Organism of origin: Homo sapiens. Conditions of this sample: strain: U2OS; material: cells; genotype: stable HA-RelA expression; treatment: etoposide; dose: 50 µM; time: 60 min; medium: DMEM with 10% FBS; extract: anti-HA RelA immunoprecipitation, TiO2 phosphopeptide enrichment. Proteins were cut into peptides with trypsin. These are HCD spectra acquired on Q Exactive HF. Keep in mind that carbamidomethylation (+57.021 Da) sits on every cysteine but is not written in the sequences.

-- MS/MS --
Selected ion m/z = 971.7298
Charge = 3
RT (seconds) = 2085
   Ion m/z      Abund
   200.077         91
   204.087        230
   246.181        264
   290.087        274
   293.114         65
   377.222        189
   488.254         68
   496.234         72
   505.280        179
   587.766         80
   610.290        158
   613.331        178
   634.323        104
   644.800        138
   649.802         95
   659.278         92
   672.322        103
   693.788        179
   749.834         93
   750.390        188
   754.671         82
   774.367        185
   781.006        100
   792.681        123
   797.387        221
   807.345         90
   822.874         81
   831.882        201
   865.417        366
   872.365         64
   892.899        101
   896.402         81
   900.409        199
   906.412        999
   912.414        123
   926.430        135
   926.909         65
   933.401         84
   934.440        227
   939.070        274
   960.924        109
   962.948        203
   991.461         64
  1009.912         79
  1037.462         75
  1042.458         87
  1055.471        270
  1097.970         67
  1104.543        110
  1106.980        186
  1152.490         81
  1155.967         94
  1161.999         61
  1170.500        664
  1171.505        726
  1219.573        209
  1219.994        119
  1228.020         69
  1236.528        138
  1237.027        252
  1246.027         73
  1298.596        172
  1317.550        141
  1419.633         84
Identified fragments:
246.18 → y2
377.22 → y3
505.28 → y4
634.32 → y5
797.39 → y6
926.43 → y7
1055.47 → y8
1170.50 → y9
1298.60 → y10
649.80 → y10(2+)
613.33 → b5
750.39 → b6
865.42 → b7
1317.55 → b11
659.28 → b11(2+)
488.25 → y4-NH3
1037.46 → y8-H2O
1152.49 → y9-H2O
749.83 → y12-H3PO4(2+)
807.35 → y13-H3PO4(2+)
934.44 → b8-H3PO4
991.46 → b9-H3PO4
496.23 → b9-H3PO4(2+)
1104.54 → b10-H3PO4
1219.57 → b11-H3PO4
610.29 → b11-H3PO4(2+)
693.79 → b12-H3PO4(2+)
1009.91 → b17-H3PO4(2+)
1155.97 → b19-H3PO4(2+)
1219.99 → b20-H3PO4(2+)
939.07 → p-H3PO4(3+)
293.11 → EY internal
1171.51 → y9+i
Peptide call: LLDDRHDS(+79.97)GLDS(+79.97)MKDEEYEQMVK 0.99
Precursor mass error: +1.0 ppm; Cleavages seen: 13 of 22; Protein: NF-kappa-B inhibitor alpha (NFKBIA, P25963); Organism: Homo sapiens; Neutral mass: 2912.168 Da; Order not fixed by the main ion series: L1-R5, S8-D11, S12-M13, V22-K23